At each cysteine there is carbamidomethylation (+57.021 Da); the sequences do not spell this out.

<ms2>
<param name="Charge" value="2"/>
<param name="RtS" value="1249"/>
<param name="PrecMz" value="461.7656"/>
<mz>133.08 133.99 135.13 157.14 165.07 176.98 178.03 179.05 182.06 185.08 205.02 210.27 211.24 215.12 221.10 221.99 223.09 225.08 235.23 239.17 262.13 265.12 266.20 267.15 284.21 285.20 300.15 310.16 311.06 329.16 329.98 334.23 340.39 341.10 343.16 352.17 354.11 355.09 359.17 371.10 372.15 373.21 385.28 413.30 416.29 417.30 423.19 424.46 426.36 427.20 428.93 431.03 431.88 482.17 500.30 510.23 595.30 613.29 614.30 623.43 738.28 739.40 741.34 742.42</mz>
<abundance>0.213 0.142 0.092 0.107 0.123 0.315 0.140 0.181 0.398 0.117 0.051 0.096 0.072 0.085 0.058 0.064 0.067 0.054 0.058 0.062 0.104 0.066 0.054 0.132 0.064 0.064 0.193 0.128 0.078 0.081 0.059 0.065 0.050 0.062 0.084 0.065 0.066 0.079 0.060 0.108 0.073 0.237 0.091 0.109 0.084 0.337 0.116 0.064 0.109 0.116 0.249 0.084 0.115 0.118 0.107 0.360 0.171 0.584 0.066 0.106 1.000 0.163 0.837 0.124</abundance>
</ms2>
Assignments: [(182.06, "y1"), (310.16, "y2"), (423.19, "y3"), (510.23, "y4"), (623.43, "y5"), (738.28, "y6"), (426.36, "y7++"), (185.08, "b2"), (300.15, "b3"), (413.30, "b4"), (500.30, "b5"), (613.29, "b6"), (741.34, "b7"), (417.30, "y7-H2O++"), (482.17, "b5-H2O"), (595.30, "b6-H2O"), (157.14, "a2"), (614.30, "b6 isotope"), (739.40, "y6 isotope"), (742.42, "b7 isotope")]
Candidates, best first: {"ALDLSLKY": 0.99}
Formula: C43H71N9O13; Error: -0.5 ppm; Share of listed intensity explained: 55%; Cleavages seen: 7 of 7; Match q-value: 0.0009; Taxon: Homo sapiens; Neutral mass: 921.517 Da; Order not fixed by the main ion series: none

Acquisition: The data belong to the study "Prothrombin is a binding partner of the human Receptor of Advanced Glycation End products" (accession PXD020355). In terms of species, the sample is from Homo sapiens. Sample conditions: material: plasma; extract: pull-down eluate, SDS-PAGE gel band, trypsin and chymotrypsin in-gel digest; fraction: gel spot 27. Digestion of the proteins employed trypsin. Fragmentation: CID; instrument: LTQ Orbitrap. Fragments were measured at unit resolution, so match them within 0.5 m/z.